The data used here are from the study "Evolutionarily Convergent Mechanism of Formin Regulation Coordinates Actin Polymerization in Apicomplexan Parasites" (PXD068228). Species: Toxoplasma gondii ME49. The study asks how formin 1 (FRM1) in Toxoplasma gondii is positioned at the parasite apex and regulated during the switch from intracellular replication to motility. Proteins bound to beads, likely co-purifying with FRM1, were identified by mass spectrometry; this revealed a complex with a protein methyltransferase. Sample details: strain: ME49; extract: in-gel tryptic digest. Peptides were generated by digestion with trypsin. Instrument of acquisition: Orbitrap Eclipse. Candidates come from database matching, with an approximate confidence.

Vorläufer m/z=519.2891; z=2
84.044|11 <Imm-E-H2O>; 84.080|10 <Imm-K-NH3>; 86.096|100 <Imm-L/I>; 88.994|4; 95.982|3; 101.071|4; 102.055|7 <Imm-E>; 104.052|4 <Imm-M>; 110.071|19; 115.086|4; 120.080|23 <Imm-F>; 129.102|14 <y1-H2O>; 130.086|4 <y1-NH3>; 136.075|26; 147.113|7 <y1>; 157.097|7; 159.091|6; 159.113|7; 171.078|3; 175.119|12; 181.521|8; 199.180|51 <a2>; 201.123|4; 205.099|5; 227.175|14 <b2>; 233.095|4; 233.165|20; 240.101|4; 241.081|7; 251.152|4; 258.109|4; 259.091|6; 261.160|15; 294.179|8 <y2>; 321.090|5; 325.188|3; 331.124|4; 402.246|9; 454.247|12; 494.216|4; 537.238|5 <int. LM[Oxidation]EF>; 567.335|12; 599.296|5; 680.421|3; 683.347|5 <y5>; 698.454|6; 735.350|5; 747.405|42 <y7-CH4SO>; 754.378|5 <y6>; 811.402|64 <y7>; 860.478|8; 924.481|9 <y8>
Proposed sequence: LLGALM[Oxidation]EFK 0.99
Calculated monoisotopic mass: 1036.5627 Da | Cleavages seen: 6 of 8 | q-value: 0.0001 | Species: Toxoplasma gondii | Observed mass: 1036.564 Da | Stretches of unproven order: L5-E7